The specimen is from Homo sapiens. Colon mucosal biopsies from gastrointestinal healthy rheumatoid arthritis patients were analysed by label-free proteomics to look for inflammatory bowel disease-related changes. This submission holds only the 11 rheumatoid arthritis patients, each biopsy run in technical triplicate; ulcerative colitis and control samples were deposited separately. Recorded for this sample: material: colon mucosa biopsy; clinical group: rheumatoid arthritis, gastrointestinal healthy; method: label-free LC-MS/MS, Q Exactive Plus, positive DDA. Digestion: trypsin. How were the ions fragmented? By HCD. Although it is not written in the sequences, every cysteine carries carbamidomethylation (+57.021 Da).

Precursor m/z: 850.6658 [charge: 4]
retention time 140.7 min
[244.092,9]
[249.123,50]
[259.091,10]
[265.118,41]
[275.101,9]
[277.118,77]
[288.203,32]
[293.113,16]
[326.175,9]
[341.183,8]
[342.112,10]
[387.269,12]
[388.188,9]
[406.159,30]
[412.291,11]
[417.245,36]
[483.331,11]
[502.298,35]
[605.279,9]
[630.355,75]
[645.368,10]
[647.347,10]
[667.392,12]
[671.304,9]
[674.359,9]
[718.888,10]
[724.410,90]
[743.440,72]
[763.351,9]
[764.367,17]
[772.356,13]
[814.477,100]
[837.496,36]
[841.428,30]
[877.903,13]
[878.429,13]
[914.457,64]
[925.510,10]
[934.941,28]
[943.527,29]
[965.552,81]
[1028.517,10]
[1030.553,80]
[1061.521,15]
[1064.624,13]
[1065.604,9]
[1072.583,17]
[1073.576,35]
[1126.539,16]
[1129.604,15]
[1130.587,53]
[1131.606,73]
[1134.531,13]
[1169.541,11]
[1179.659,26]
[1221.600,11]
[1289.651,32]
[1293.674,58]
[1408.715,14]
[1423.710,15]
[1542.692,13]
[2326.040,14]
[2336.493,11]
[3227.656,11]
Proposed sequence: KAVLASMDNENMHTPDIGGQGTTSEAIQDVIR with an M+1 precursor (0.90)
Elemental formula: C140H232N42O52S2 | Monoisotopic mass: 3397.6242 Da | Measured neutral mass: 3398.634 Da (M+1 peak)
Fragment matches:
288.20,y2
387.27,y3
502.30,y4
630.36,y5
743.44,y6
814.48,y7
943.53,y8
1030.55,y9
1131.61,y10
1289.65,y12
412.29,b4
483.33,b5
1542.69,b14
877.90,b16^2+
1134.53,b22^2+
925.51,y8-H2O
763.35,b14-NH3^2+